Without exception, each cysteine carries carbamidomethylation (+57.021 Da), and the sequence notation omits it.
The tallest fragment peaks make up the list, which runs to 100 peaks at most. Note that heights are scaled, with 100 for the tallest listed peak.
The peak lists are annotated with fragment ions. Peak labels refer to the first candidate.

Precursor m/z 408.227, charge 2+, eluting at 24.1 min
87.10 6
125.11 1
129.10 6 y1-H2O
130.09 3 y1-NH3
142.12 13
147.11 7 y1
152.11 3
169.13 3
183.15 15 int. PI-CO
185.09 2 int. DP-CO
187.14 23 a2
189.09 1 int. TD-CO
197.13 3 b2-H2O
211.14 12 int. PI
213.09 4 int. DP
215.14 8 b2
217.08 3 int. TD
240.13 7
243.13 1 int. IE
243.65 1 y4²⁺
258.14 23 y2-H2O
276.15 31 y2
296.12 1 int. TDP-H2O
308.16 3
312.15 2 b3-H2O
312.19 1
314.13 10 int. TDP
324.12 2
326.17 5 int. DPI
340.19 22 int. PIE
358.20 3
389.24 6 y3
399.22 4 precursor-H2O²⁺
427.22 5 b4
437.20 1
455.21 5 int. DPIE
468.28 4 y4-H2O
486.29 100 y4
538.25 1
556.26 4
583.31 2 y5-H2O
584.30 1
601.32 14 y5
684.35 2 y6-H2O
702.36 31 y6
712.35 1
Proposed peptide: ITDPIEK, 0.99
Mods: none | Formula: C36H62N8O13 | Explained intensity: 87% | Cleavages seen: 6 of 6 | Source protein: UvrABC system protein A (Fjoh_4509, A5FBB4) | Location: 337-343 | Organism: Flavobacterium johnsoniae

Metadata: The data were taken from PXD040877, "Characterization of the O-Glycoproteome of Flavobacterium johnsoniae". The sample was taken from Flavobacterium johnsoniae UW101. Experimental condition: strain: UW101; material: soluble fraction; extract: SDS-PAGE gel bands, trypsin digest. Enzymatic digestion was performed using trypsin. Tandem mass spectra were obtained on Orbitrap Fusion Lumos.